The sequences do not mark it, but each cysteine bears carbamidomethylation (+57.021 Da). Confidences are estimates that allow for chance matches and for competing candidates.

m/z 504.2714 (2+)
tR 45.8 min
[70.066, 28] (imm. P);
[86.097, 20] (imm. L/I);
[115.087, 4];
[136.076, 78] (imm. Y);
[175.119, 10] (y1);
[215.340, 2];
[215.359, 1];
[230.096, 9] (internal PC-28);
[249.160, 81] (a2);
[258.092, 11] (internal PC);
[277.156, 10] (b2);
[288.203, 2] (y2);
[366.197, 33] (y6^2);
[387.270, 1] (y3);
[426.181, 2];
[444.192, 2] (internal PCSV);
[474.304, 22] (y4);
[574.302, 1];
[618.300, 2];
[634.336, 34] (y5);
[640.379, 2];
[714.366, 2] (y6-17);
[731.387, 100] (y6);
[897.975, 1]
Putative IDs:
* YLPCSVLR, 0.99
Monoisotopic mass: 1006.5270 Da; Precursor mass error: +1.2 ppm; Explained intensity: 97%; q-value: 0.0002; From protein: Kallistatin (SERPINA4, P29622); Residues: 260-267; Observed mass: 1006.528 Da; Stretches of unproven order: Y1-L2

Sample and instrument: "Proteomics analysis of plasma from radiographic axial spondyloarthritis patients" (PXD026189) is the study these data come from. Sample origin: Homo sapiens. Sample conditions: material: depleted plasma; treatment: adalimumab; clinical group: axial spondyloarthritis, non-responder. Protease used: trypsin. Spectrometer: Q Exactive HF.